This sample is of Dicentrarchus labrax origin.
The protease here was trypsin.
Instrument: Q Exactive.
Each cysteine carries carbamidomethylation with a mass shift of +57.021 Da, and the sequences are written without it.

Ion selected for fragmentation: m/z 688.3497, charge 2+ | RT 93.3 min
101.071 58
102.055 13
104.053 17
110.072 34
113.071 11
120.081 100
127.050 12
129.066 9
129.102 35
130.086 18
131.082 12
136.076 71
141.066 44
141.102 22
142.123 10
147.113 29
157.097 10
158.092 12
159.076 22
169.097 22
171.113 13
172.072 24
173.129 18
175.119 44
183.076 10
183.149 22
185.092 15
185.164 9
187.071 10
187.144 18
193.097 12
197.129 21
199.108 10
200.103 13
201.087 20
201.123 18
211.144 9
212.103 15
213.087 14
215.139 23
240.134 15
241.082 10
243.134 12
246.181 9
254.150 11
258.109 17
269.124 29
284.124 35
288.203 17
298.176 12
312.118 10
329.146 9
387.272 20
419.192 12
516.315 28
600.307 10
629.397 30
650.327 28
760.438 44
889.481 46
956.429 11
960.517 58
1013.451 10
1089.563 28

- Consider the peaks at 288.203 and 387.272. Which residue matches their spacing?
  The spacing of 99.069 matches valine (V), whose residue mass is 99.068.

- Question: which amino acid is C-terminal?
  Arginine, R.

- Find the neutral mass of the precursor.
  1374.685 Da, calculated as (m/z − 1.00728) × 2.

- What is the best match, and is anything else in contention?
  GTQEAEMLEVLR (confidence 0.99)

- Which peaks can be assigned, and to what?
  y1 at 175.119, y2 at 288.203, y3 at 387.272, y4 at 516.315, y5 at 629.397, y6 at 760.438, y7 at 889.481, y8 at 960.517, y9 at 1089.563, b2 at 159.076, y1-NH3 at 158.092, y10-H2O 2+ at 600.307, b2-H2O at 141.066, b3-H2O at 269.124, a2 at 131.082, QEA internal at 329.146, imm Q at 101.071, imm E at 102.055, imm M at 104.053

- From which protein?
  Oxygen-dependent coproporphyrinogen-III oxidase, mitochondrial (cpox, A0A8P4G6V9), residues 446 to 457.